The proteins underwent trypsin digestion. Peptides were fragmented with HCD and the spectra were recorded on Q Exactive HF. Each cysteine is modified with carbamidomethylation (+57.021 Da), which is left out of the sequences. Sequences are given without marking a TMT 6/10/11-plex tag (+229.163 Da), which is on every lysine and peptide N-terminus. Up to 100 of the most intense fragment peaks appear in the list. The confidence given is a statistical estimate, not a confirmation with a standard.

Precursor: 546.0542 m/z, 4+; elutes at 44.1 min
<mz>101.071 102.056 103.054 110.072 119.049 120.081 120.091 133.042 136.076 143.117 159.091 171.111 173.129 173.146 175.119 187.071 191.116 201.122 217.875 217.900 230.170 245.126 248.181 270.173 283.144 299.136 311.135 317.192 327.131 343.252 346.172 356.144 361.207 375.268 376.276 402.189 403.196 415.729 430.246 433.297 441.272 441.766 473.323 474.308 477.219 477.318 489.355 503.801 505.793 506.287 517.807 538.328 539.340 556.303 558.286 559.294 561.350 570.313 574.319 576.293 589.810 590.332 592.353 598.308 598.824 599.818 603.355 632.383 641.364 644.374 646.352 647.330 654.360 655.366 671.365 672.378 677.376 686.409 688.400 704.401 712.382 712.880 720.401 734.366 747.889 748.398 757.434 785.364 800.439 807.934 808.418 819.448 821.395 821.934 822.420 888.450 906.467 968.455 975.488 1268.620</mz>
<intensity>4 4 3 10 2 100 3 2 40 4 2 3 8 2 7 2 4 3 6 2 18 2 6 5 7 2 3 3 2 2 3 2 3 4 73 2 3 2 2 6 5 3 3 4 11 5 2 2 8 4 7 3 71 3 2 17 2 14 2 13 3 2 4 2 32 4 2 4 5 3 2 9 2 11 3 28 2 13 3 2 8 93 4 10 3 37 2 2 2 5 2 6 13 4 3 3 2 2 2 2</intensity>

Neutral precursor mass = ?
2180.188 Da = 4 × (m/z − 1.00728).

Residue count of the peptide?
12 residues long.

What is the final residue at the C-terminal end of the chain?
Residue: lysine (K).

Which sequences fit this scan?
MYKEEGLN(deam)AFYK (almost certain, 99%)

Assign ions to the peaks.
immonium F at 120.081 | b8 2+ at 712.880 | y1 at 376.276 | y2 at 539.340 | immonium Y at 136.076 | b9 2+ at 748.398 | b6 2+ at 598.824 | tag ion at 230.170 | b5 2+ at 570.313 | y3 at 686.409 | b7 2+ at 655.366 | b4 2+ at 505.793 | y2 2+ at 270.173 | b3 2+ at 441.272 | b10 2+ at 821.934 | immonium E at 102.056 | internal-GL-CO at 143.117 | b1 at 361.207 | internal-GL at 171.111 | internal-EG at 187.071

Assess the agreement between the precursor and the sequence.
Since the calculated m/z is 546.0522, the error works out to +3.7 ppm.

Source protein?
Solute carrier family 25 member 3 (Slc25a3, P16036), residues 201 to 212.

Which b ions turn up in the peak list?
b1, b3, b4, b5, b6, b7, b8, b9 and b10.

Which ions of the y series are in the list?
y1, y2 and y3.